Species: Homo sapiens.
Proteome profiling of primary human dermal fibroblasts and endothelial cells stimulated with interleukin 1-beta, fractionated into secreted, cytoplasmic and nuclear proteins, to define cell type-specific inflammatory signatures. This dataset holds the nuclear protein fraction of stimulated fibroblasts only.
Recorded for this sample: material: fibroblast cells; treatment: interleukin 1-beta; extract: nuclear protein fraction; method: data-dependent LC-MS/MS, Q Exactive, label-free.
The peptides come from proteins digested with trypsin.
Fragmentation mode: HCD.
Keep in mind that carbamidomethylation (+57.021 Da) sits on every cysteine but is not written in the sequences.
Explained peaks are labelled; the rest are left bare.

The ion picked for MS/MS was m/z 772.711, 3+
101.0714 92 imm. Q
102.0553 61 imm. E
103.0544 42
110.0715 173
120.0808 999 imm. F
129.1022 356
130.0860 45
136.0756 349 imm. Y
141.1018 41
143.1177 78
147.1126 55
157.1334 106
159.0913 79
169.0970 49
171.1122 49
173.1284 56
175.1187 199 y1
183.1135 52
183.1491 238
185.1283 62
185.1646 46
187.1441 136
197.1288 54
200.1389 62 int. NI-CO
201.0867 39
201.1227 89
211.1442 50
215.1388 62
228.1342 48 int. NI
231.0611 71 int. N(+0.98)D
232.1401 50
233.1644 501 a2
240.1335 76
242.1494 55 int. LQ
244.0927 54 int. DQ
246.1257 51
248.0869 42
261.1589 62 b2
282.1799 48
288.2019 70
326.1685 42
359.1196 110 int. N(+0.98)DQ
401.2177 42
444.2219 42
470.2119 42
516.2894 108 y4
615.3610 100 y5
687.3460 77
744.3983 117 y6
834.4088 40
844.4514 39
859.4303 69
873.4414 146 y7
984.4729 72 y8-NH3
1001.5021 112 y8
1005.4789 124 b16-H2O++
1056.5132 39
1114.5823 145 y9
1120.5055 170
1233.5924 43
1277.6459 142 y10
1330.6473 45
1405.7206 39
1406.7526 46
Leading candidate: FIN(+0.98)DQYEKYLQEEVNINR, toss-up, 60%; else FINDQ(+0.98)YEKYLQEEVNINR, long shot, 35%
Protein match: Septin-9 (SEPTIN9, Q9UHD8); Location: 382-399; Species: Homo sapiens